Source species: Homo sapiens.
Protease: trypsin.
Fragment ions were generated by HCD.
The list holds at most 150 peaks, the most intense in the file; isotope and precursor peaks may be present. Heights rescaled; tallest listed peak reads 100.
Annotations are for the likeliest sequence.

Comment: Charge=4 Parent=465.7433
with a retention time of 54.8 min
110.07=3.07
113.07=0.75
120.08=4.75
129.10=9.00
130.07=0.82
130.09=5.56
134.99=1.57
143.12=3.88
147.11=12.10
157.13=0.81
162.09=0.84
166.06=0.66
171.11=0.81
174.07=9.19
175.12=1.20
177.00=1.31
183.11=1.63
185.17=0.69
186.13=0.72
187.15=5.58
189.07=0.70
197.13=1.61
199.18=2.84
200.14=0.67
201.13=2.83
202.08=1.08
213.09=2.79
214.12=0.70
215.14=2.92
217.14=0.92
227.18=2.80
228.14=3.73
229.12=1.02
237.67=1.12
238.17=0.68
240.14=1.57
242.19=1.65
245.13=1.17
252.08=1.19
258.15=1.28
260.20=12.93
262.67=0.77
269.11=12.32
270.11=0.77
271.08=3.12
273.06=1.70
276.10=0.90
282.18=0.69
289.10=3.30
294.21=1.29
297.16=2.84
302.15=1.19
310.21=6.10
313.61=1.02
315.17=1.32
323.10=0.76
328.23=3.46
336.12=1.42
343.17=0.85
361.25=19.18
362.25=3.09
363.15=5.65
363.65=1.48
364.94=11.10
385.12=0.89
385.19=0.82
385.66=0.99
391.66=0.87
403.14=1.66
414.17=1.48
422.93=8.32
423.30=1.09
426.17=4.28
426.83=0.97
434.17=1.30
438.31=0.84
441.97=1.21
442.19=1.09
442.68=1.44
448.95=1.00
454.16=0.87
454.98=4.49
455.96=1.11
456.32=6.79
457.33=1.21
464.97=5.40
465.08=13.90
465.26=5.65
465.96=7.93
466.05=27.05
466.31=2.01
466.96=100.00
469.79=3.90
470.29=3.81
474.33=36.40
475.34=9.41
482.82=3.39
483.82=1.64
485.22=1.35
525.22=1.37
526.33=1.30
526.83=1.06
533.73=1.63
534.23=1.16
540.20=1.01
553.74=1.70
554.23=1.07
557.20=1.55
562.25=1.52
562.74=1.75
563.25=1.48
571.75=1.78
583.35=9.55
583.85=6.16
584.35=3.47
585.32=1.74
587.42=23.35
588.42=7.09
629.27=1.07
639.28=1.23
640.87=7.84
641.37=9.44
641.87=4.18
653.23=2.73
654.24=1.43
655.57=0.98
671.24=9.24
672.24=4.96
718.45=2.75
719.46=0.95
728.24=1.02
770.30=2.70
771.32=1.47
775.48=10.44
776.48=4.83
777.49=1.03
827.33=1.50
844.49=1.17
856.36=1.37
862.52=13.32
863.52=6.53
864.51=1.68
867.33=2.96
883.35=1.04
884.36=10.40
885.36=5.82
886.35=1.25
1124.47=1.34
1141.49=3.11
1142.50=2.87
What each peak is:
y4 474.33
y5 587.42
y3 361.25
y8 862.52
y2 260.20
y1 147.11
y7 775.48
y4 M+1 475.34
y1-H2O 129.10
y5 M+1 588.42
y4-H2O 456.32
y8 M+1 863.52
internal ILT-H2O 310.21
y1-NH3 130.09
internal GGL 228.14
internal ILT 328.23
y3 M+1 362.25
Imm-H 110.07
y6 718.45
y8 M+2 864.51
y2-H2O 242.19
internal GLS-H2O 240.14
internal HWSN 525.22
internal GGLS 315.17
y5^2 294.21
internal GLS 258.15
y4-H2O M+1 457.33
internal GMI 302.15
y4^2 237.67
b4-H2O 540.20
y6 M+1 719.46
internal SGM 276.10
internal VGG 214.12
y4^2 M+1 238.17
Sequences that fit:
#1 M[Oxidation]HWSNVGGLSGMILTLK 0.65
#2 MHW[Oxidation]SNVGGLSGMILTLK 0.25
Protein match: Zinc phosphodiesterase ELAC protein 2 (ELAC2, Q9BQ52)
Organism: Homo sapiens